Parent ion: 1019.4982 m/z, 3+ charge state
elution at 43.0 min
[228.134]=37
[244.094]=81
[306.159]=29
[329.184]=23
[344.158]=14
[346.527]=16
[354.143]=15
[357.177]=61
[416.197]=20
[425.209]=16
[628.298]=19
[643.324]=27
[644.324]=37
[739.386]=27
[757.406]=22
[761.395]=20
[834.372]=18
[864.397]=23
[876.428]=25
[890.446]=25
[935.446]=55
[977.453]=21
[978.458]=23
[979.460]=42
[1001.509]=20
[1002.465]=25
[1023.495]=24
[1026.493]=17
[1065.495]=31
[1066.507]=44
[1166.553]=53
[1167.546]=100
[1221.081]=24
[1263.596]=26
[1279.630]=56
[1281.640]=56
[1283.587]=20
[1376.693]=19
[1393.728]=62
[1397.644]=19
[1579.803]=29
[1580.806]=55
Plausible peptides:
#1 DQLFISPIEHTTSFTNTTFDVIQDMR (prob. 90%)
Elemental formula: C135H206N34O45S; Backbone bonds with an ion: 7 of 25; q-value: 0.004; Order taken from the database: D1-Q2, F4-T11, T12-T18, V21-D24, M25-R26
Assigned peaks:
244.094,b2
306.159,y2
329.184,a3
357.177,b3
644.324,y5-H2O
761.395,y6
876.428,y7
1023.495,y8
1281.640,b11

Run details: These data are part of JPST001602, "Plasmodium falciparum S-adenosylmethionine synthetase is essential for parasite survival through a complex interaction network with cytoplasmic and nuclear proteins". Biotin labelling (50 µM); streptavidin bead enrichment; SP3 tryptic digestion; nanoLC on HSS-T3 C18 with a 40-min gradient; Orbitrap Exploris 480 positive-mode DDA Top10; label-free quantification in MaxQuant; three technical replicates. Experimental condition: organism: Plasmodium falciparum; strain: NF54; extract: streptavidin pull-down of biotinylated proteins; method: nanoLC-MS/MS Orbitrap Exploris 480 DDA positive mode. The enzyme used for digestion was trypsin. Ions fragmented via HCD.